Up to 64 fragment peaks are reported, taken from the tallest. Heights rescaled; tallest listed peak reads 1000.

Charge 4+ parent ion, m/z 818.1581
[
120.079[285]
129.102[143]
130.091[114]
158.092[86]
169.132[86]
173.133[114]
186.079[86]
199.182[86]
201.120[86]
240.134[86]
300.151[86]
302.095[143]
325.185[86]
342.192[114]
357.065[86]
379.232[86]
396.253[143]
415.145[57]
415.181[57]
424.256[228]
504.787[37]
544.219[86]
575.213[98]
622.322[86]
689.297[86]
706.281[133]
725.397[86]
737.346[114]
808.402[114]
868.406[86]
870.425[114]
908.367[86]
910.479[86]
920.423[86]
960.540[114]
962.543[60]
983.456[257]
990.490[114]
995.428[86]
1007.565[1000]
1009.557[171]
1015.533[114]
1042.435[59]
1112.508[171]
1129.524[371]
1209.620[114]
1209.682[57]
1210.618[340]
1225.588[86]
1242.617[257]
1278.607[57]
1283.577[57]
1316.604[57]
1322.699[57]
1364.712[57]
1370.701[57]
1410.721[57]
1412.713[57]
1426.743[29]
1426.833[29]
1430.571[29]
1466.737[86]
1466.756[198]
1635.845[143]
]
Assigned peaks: 1007.565 y9 | 1209.620 y11 | 1322.699 y12 | 1466.756 y14 | 325.185 b4 | 424.256 b5 | 868.406 b9 | 1129.524 b11 | 1242.617 b12 | 129.102 y1-H2O | 622.322 b7-H2O | 737.346 b8-NH3 | 1112.508 b11-NH3 | 1225.588 b12-NH3 | 302.095 internal DAD | 415.181 internal IDAD | 120.079 F immonium
Top hit: AGPVVTDNNNFLIDADFGSISDPGSLHQQIK
Est. probability: 0.90
Runners-up: none in contention
Elemental formula: C143H221N39O49 | Monoisotopic mass: 3268.6000 Da | Mass error: +1.0 ppm | Share of listed intensity explained: 44% | Bond coverage: 9 of 30 | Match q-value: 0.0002 | Observed mass: 3268.603 Da | Order taken from the database: A1-V4, T6-N9, N10-F11, I13-F17, G18-S19, S21-D22, P23-K31

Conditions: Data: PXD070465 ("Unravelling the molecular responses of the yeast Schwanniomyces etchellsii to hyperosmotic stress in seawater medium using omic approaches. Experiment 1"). Recorded for this sample: organism: Schwanniomyces etchellsii; strain: CECT 11406; material: yeast cells. Proteins were digested with trypsin. The experiment used TripleTOF 6600+ as its mass spectrometer.